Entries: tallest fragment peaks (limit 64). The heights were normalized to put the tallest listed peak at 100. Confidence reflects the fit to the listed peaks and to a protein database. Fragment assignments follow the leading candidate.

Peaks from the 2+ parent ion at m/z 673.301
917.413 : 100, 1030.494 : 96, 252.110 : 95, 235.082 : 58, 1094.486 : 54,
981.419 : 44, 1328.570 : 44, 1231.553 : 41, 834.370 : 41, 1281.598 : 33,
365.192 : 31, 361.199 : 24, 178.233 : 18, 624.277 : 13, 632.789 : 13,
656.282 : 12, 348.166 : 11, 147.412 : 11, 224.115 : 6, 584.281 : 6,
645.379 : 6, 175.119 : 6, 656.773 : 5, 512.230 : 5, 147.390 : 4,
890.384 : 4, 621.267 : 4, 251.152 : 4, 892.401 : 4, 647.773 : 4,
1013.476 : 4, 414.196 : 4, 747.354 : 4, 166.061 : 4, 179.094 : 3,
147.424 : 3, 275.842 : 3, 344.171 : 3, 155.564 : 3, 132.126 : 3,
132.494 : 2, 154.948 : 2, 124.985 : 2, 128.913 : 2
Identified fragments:
mz,ion
175.119,y1
361.199,y2
747.354,y5
834.370,y6
981.419,y7
1094.486,y8
1231.553,y9
252.110,b2
365.192,b3
512.230,b4
344.171,y2-NH3
917.413,y7-CH4SO
1030.494,y8-CH4SO
235.082,b2-NH3
348.166,b3-NH3
224.115,a2
251.152,internal HL
Peptide matches:
1. NHLM[Oxidation]SEQEWR | very high
PTMs: oxidation on M4
Formula: C56H84N18O19S
Calculated monoisotopic mass: 1344.5881 Da
Share of listed intensity explained: 74%
Cleavages seen: 7 of 9
Residues the ladder does not order: E6-E8

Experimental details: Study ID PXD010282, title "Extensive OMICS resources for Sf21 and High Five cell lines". The study's record names Spodoptera frugiperda and Trichoplusia ni. Proteolysis was carried out with trypsin. Processing: isotope clusters collapsed and converted to charge 1; other peaks left as measured.